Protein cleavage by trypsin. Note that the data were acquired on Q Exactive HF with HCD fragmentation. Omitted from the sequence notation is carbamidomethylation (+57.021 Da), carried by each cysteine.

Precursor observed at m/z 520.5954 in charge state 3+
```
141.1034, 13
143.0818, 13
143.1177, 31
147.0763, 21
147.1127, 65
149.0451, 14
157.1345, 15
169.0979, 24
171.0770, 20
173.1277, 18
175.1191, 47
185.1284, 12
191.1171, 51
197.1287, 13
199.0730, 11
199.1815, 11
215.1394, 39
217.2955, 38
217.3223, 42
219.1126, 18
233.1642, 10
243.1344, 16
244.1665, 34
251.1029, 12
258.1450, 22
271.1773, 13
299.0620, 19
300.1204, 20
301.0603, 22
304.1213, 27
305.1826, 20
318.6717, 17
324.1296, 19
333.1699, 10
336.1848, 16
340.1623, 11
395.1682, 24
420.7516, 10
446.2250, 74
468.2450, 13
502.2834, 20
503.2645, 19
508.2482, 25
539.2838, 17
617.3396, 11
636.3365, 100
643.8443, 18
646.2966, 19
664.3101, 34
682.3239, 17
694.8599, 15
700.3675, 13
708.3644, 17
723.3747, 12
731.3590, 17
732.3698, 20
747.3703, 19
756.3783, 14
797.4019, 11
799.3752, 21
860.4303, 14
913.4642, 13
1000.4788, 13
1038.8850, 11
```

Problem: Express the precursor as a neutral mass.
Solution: Evaluating 3 × (m/z − 1.00728) gives 1558.764 Da.

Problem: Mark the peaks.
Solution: y1 +K at 147.1127, y3 +SA at 305.1826, y4 +Y at 468.2450, y5 +A at 539.2838, y6 +P at 636.3365, y6^2 at 318.6717, b3 +ADH at 324.1296, b4 +A at 395.1682, b5 +L at 508.2482, b7 +SS at 682.3239, y7-18 at 747.3703, b7-18 at 664.3101

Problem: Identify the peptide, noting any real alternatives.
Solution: ADHALSSLEPAYSAK
Confidence: firm, 99%
Alternative assignments: none close